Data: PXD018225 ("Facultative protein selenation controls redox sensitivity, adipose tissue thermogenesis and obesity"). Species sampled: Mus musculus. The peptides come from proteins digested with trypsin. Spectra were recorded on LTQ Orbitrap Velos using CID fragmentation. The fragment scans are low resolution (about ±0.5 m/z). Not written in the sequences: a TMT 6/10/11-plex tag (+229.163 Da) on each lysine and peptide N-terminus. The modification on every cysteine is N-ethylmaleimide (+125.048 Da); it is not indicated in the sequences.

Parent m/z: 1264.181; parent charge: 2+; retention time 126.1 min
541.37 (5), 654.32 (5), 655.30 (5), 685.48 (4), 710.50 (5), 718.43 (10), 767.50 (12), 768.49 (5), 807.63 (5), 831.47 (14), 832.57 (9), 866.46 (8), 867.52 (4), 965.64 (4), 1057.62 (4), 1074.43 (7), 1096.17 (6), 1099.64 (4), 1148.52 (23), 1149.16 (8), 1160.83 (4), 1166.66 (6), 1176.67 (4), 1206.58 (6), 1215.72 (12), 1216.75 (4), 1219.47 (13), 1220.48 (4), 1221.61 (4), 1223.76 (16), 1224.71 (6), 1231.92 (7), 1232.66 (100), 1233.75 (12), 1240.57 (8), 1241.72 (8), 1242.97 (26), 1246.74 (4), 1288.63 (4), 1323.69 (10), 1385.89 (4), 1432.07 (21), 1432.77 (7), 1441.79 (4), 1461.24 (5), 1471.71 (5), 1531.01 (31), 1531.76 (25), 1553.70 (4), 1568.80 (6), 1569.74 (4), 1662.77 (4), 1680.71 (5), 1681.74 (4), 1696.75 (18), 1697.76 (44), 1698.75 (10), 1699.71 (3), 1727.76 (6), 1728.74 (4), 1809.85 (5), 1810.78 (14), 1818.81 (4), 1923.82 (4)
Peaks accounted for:
ion	m/z
y4	710.50
y6	866.46
y7	965.64
y10	1240.57
y14	1696.75
y15	1809.85
b4	718.43
b5	831.47
b7	1057.62
y9-NH3	1166.66
b5 M+1	832.57
y6 M+1	867.52
Sequence: DM[Oxidation]IILPEMVGSMVGVYNGK (fairly confident)
PTMs: oxidation on M2
Monoisotopic mass: 2526.3302 Da
Cleavages seen: 7 of 18
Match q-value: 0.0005
Neutral mass: 2526.347 Da
Stretches of unproven order: D1-I4, P6-E7, M8-V9, G10-M12, G14-V15, Y16-K19